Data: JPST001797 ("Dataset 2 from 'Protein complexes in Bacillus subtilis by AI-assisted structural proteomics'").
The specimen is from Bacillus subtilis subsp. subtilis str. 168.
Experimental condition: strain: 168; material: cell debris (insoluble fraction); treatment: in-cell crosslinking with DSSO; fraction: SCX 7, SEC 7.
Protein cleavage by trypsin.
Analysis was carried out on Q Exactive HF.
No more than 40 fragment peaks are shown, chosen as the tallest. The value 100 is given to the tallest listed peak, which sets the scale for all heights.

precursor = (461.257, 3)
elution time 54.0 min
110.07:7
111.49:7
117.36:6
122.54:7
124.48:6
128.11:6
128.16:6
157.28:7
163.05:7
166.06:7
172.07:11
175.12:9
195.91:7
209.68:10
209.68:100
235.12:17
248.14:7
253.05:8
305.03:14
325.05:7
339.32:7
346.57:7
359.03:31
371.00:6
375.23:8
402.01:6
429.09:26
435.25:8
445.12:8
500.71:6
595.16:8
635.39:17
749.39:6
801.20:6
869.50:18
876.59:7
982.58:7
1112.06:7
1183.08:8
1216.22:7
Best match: NGDLLPHFITVR 0.99
PTMs: none | Elemental formula: C63H100N18O17 | Intensity explained: 19% | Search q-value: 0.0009 | Measured neutral mass: 1380.749 Da | Stretches of unproven order: N1-G2, D3-L4, P6-H7, F8-I9, T10-V11
Annotation: [(110.07, "imm H"), (172.07, "b2"), (175.12, "y1"), (375.23, "y3"), (435.25, "y7^2"), (635.39, "y5"), (869.50, "y7"), (982.58, "y8")]